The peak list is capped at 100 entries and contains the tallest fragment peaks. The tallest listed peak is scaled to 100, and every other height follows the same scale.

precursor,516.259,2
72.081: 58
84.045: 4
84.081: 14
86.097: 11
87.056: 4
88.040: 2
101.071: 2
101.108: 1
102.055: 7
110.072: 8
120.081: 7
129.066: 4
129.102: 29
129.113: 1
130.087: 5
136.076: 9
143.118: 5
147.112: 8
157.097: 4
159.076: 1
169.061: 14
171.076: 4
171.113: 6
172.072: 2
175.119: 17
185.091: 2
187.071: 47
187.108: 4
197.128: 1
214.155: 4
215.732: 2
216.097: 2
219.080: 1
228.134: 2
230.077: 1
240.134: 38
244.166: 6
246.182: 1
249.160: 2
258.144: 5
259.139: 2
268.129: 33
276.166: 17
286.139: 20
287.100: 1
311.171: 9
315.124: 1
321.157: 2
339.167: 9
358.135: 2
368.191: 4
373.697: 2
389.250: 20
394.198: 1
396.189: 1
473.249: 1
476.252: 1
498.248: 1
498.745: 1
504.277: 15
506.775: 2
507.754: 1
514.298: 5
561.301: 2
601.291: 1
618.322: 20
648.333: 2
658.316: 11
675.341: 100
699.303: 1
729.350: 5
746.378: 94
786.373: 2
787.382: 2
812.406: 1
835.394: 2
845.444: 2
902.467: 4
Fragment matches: y1 175.119; y2 276.166; y3 389.250; y4 504.277; y5 618.322; y6 675.341; y7 746.378; y7^2 373.697; y8 845.444; y9 902.467; b2 187.071; b3 286.139; y2-17 259.139; y5-17 601.291; y6-17 658.316; y7-17 729.350; b2-18 169.061; b3-18 268.129; b4-18 339.167; b5-18 396.189; a1 102.055; a2 159.076; a3 258.144; internal AG-28 101.071; internal AG 129.066; internal GV-28 129.102; internal VA-28 143.118; internal GV 157.097; internal VA 171.113; internal GN 172.072; internal GVA 228.134; internal ND 230.077; internal GND 287.100; internal AGND 358.135; imm. V 72.081; imm. E-18 84.045; imm. L/I 86.097; imm. N 87.056; imm. D 88.040; imm. R 129.113
Peptide call: EGVAGNDITR [almost certain, 99%]
Elemental formula: C41H70N14O17 | Backbone bonds with an ion: 9 of 9 | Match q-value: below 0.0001 | Precursor neutral mass: 1030.503 Da

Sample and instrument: Species: Nasonia vitripennis. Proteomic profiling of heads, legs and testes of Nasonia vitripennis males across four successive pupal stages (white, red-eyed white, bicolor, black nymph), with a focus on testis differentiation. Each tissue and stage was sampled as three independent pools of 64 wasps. Digested with trypsin. The instrument was Q Exactive HF.